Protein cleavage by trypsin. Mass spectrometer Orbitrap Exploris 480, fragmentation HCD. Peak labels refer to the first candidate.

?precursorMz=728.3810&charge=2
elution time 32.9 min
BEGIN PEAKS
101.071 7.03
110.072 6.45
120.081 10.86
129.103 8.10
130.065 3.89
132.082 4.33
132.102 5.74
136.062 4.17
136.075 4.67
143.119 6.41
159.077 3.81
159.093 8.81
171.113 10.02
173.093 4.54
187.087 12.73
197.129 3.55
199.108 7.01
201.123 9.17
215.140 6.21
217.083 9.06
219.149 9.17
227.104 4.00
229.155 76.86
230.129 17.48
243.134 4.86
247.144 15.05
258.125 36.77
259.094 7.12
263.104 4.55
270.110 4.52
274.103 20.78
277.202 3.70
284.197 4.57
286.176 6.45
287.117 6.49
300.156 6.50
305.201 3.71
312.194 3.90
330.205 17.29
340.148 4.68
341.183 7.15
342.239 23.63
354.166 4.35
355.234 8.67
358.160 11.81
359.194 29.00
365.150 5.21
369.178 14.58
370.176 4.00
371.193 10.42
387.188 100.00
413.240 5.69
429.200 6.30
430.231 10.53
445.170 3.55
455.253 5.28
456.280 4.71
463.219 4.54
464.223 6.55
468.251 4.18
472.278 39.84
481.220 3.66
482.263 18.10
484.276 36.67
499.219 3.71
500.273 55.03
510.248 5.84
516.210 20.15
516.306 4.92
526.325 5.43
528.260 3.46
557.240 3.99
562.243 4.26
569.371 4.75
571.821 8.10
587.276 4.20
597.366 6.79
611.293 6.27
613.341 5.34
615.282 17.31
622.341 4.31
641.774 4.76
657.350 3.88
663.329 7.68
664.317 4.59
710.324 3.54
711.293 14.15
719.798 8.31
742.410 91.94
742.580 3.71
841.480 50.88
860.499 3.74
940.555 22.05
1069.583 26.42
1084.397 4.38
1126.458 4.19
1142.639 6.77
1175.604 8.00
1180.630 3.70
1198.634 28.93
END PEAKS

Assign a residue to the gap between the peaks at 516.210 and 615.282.
The residue matching the gap of 99.072 is valine (V), residue mass 99.068.

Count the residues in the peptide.
It has 12 residues.

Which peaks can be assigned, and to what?
159.093 immonium W | 230.129 a2 | 258.125 b2 | 358.160 internal EEV | 445.170 internal WEE | 516.210 b4 | 615.282 b5 | 742.410 y6 | 841.480 y7 | 940.555 y8 | 1069.583 y9 | 1180.630 y10-H2O | 1198.634 y10

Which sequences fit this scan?
AWEEVVPEIVER
Certainty: 0.99
Alternatives: -

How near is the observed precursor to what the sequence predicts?
Calculation gives m/z 728.3775, hence an error of +4.7 ppm.

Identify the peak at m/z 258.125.
m/z: 258.125 | Ion: b2 | Description: the first 2 residues (AW), charge 1+